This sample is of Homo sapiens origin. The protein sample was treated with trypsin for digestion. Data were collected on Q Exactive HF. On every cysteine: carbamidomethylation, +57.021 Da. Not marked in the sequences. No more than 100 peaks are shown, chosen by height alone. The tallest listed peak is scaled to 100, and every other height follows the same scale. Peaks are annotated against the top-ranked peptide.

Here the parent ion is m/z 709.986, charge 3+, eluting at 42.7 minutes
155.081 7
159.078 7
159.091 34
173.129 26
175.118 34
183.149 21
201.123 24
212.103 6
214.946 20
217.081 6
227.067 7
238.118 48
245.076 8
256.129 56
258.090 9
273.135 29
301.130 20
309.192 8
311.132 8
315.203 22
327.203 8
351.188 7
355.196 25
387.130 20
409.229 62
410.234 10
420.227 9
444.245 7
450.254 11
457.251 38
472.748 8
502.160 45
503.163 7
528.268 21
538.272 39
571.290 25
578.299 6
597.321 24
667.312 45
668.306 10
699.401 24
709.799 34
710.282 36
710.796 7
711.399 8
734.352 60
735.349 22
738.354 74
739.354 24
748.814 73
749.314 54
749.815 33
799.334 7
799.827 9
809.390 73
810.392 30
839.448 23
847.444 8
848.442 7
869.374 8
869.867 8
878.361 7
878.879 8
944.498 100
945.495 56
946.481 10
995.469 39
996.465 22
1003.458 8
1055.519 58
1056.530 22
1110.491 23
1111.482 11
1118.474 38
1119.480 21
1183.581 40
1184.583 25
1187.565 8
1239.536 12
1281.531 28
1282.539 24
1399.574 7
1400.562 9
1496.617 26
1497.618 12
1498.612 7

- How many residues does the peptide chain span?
  Number of residues: 19.

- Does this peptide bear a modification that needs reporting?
  Yes, it carries deamidation on Q10 and deamidation on Q15.

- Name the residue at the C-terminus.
  Arginine, i.e. R.

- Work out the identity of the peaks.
  155.08 b2-18; 159.08 int. TG; 159.09 immonium W; 173.13 int. TV-28; 175.12 y1; 201.12 int. TV; 217.08 int. Q(deam)D-28; 245.08 int. Q(deam)D; 256.13 b3-18; 258.09 int. PC; 355.20 b4-18; 387.13 int. PCQ(deam); 409.23 y3; 410.23 y3 iso1; 502.16 int. PCQ(deam)D; 503.16 int. PCQ(deam)D iso1; 538.27 y4; 667.31 y5; 738.35 y6; 739.35 y6 iso1; 748.81 y12^2; 749.31 y12^2 iso1; 749.82 y12^2 iso2; 799.33 y13^2; 809.39 y7; 810.39 y7 iso1; 869.37 y15-18^2; 878.36 y15^2; 995.47 y8; 996.47 y8 iso1; 1110.49 y9; 1239.54 y10; 1399.57 y11; 1496.62 y12; 1497.62 y12 iso1; 1498.61 y12 iso2

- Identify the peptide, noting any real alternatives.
  ATTVTGTPCQ(deam)DWAAQ(deam)EPHR
Assignment confidence: 99%
Other possibilities: none found

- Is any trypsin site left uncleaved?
  Missed sites: 0.

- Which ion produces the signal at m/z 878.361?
  At m/z 878.361: y15^2, corresponding to the last 15 residues (TGTPCQDWAAQEPHR), charge 2+.

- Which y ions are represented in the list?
  y1, y3, y4, y5, y6, y7, y8, y9, y10, y11, y12, y13 and y15.

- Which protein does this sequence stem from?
  Plasminogen (PLG, P00747), residues 494 to 512.